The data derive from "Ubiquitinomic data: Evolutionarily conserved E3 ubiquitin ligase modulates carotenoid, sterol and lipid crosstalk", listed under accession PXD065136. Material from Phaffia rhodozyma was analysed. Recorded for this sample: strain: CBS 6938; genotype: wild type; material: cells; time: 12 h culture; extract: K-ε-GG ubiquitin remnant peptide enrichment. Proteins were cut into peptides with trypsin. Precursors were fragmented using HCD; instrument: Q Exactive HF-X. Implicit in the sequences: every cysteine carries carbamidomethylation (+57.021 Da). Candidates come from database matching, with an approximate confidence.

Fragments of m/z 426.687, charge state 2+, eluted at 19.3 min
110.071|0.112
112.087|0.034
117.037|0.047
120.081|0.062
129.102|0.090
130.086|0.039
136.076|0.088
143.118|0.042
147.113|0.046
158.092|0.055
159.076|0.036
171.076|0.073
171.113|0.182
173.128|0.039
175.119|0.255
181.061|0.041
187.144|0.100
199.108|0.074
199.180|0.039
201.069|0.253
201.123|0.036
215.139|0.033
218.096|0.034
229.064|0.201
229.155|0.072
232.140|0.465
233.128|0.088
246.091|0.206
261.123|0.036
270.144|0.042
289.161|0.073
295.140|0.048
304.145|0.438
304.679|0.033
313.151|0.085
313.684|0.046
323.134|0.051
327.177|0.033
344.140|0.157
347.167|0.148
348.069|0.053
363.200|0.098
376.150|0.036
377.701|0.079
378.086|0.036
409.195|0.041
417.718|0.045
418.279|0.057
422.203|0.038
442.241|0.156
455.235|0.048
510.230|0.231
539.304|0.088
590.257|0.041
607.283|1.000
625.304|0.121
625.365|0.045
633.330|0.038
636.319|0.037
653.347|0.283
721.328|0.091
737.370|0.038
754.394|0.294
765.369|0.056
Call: MNPYDGR
Confidence: very strong, 99%
Other contenders: none close
PTMs: none | Elemental formula: C35H53N11O12S | Backbone bonds with an ion: 6 of 6 | Protein: UDP-glucuronate decarboxylase (A0A0F7SHV6) | Position in protein: 266-272 | Protein's organism: Phaffia rhodozyma
Peaks accounted for: 112.087 immonium R-NH3; 136.076 immonium Y; 158.092 y1-NH3; 175.119 y1; 218.096 a2; 229.064 b2-NH3; 232.140 y2; 233.128 int(PY-CO); 246.091 b2; 261.123 int(PY); 295.140 y5-H2O^2+; 304.145 y5^2+; 347.167 y3; 376.150 int(PYD); 510.230 y4; 590.257 y5-NH3; 607.283 y5; 721.328 y6